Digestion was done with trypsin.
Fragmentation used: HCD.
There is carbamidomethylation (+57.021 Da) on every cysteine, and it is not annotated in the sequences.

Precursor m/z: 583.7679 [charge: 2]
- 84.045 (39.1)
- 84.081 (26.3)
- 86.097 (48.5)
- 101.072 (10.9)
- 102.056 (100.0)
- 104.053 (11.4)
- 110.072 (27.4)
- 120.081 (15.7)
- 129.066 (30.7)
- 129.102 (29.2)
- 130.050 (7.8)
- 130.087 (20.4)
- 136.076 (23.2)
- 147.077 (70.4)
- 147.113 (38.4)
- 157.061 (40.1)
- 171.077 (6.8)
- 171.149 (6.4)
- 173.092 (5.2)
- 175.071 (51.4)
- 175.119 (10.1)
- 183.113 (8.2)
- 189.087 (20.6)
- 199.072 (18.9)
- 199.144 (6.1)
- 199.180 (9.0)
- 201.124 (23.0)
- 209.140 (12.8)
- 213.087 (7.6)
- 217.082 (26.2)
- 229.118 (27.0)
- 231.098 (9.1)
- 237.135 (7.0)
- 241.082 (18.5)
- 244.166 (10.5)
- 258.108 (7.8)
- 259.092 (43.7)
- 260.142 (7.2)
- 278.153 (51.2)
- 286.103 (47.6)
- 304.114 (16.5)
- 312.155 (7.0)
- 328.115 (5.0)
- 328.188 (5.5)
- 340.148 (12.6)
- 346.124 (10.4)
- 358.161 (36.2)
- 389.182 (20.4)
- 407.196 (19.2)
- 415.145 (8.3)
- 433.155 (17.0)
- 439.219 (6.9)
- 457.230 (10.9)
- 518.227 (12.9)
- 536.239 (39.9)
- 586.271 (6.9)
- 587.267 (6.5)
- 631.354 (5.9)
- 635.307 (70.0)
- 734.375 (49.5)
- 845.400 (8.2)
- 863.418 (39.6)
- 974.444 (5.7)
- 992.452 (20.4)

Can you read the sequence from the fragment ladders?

A precursor at m/z 583.7679 with charge 2+ means a neutral mass of 1165.521 Da.

y-ion series, C-terminus onward, starting at 19.018 (water plus a proton):
y1 147.113: +128.095 = K
y2 278.153: +131.040 = M
y3 407.196: +129.043 = E
y4 536.239: +129.043 = E
y5 635.307: +99.068 = V
y6 734.375: +99.068 = V
y7 863.418: +129.043 = E
y8 992.452: +129.034 = E
Last y ion to MH+: 174.08 = possibly S + S

b series | from N-terminus | start H+ (1.007):
b2 175.071: +174.064 = possibly S + S
b3 304.114: +129.043 = E
b4 433.155: +129.041 = E

The steps fix [174.064 Da]EEVVEEMK, where a mass stands for residues that they leave open.

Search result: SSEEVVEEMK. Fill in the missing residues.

SS weighs 174.064, for the gap of 174.064.
Peptide mass: 1165.517 Da (calculated).

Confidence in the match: firm
Marked peaks: 84.045: imm(E-H2O), 84.081: imm(K-NH3), 102.056: imm(E), 104.053: imm(M), 129.102: y1-H2O, 130.087: y1-NH3, 147.077: a2, 147.113: y1, 157.061: b2-H2O, 171.149: int(VV-CO), 175.071: b2, 189.087: int(SE-CO), 199.072: int(SE-H2O), 199.144: int(VV), 201.124: int(EV-CO), 217.082: int(SE), 229.118: int(EV), 231.098: int(EE-CO), 241.082: int(EE-H2O), 259.092: int(EE), 260.142: y2-H2O, 278.153: y2, 286.103: b3-H2O, 304.114: b3, 328.115: int(SEE-H2O), 328.188: int(EVV), 340.148: int(EEV-H2O), 346.124: int(SEE), 358.161: int(EEV), 389.182: y3-H2O, 407.196: y3, 415.145: b4-H2O, 433.155: b4, 457.230: int(EEVV), 518.227: y4-H2O, 536.239: y4, 635.307: y5, 734.375: y6, 845.400: y7-H2O, 863.418: y7, 974.444: y8-H2O, 992.452: y8